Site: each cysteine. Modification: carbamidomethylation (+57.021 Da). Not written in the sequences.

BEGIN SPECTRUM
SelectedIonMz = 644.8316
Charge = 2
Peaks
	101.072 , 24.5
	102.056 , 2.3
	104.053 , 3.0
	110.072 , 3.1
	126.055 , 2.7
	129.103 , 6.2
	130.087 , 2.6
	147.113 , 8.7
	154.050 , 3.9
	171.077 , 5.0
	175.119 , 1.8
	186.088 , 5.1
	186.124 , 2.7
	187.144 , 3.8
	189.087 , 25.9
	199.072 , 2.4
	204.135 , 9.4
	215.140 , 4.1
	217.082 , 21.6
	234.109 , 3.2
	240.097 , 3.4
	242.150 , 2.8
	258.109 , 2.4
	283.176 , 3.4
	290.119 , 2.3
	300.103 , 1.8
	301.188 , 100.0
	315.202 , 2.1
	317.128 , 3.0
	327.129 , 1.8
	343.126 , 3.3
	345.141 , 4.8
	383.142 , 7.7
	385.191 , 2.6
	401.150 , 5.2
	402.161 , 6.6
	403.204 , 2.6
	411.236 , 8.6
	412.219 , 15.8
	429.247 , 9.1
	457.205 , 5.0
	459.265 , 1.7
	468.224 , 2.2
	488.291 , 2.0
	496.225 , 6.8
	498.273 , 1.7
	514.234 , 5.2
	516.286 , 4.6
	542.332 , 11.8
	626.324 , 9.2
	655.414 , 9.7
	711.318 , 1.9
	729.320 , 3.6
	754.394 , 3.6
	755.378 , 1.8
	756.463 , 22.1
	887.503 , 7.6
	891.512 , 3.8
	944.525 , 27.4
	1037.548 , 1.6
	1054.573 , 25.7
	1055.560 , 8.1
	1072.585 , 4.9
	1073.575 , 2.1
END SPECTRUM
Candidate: SEQGMTLLQPGK - 50%; alternatively SEQGMTLIQPGK - 50%
These differ only by I and L, which have the same mass.
Annotation (top candidate):
ion	m/z
y3	301.19
y9	944.53
a2	189.09
y10-H2O	1054.57
immonium Q	101.07
y7	756.46
b2	217.08
y4-NH3	412.22
y5	542.33
y6	655.41
y2	204.14
y4	429.25
y1	147.11
y4-H2O	411.24
y10-NH3	1055.56
y8	887.50
b4	402.16
y1-H2O	129.10
internal QG	186.09
y10	1072.59
b3	345.14
internal TL	215.14
internal TL-CO	187.14
b7-H2O	729.32
y3-H2O	283.18
internal EQ-H2O	240.10
internal QGM	317.13
immonium M	104.05
internal LQ	242.15
y2-H2O	186.12
y1-NH3	130.09
internal GMTL	403.20
internal EQ	258.11
b2-H2O	199.07
immonium E	102.06
internal GMT	290.12
b3-H2O	327.13
internal MTLL	459.27

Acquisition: The material is from Enterobacter cloacae. Recorded for this sample: strain: ATCC 23355; material: cell lysate; extract: streptavidin enrichment of click-labelled proteins. The proteins had been digested by trypsin. Data acquired on Q Exactive Plus. Multiply charged fragments may be listed at their singly charged m/z, since the data were charge-deconvoluted.